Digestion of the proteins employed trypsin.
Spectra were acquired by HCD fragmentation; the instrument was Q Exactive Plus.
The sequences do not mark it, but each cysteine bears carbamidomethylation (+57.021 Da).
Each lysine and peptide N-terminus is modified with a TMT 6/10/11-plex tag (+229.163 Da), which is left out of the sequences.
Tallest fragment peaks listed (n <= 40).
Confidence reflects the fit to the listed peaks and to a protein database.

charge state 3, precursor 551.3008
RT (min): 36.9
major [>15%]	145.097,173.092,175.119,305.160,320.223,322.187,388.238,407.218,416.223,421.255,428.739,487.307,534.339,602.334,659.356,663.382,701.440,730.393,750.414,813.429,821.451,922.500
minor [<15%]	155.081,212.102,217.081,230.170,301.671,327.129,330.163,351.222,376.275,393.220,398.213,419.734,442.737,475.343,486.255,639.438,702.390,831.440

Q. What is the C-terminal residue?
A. It is arginine (R).

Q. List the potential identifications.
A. SAVDGATASELVFR, very high, 99%

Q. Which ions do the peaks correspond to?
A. internal-AT-28 = 145.10 | internal-AT-18 = 155.08 | internal-AT = 173.09 | y1 = 175.12 | internal-SE = 217.08 | intact tag = 230.17 | y2-17 = 305.16 | y2 = 322.19 | internal-SEL = 330.16 | b2 = 388.24 | y3 = 421.26 | b3 = 487.31 | y4 = 534.34 | b4 = 602.33 | b5 = 659.36 | y5 = 663.38 | b6 = 730.39 | y6 = 750.41 | b7-18 = 813.43 | y7 = 821.45 | b7 = 831.44 | y8 = 922.50

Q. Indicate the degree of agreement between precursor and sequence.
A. The deviation from the calculated m/z of 551.2999 is +1.6 ppm.

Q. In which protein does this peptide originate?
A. inorganic diphosphatase (DQK91_20870, A0A6M4XCM7), residues 187 to 200.

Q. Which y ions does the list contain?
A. y1, y2, y3, y4, y5, y6, y7 and y8.

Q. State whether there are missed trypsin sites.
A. Count: 0.